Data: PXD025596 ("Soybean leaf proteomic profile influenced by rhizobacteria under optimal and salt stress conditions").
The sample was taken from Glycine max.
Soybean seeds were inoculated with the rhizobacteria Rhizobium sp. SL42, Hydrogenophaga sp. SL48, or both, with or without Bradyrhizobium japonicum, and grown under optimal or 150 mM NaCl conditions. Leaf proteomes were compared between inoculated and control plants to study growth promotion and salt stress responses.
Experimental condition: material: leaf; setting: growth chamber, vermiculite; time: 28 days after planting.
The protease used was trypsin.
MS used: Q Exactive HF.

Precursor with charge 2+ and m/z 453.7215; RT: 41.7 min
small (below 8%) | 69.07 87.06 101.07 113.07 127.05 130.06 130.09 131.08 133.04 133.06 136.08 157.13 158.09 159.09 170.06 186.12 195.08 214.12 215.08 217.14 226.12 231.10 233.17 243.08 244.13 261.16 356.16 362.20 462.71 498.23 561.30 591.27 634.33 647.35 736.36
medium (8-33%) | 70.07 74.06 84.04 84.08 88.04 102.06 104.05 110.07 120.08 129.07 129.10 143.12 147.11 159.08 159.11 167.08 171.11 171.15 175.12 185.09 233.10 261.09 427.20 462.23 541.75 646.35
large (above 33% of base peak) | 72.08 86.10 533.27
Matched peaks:
175.12  y1
462.23  y4
533.27  y5
646.35  y6
261.09  b2
158.09  y1-NH3
243.08  b2-H2O
356.16  b3-H2O
102.06  a1
233.10  a2
74.06  imm. T
84.04  imm. E-H2O
86.10  imm. L/I
104.05  imm. M
Match: EMIAGTER, probability 99%
PTMs: none | Precursor mass error: +0.9 ppm | Explained intensity: 40% | Bond coverage: 4 of 7 | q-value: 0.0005 | Residues whose order the peaks leave open: E1-M2, G5-E7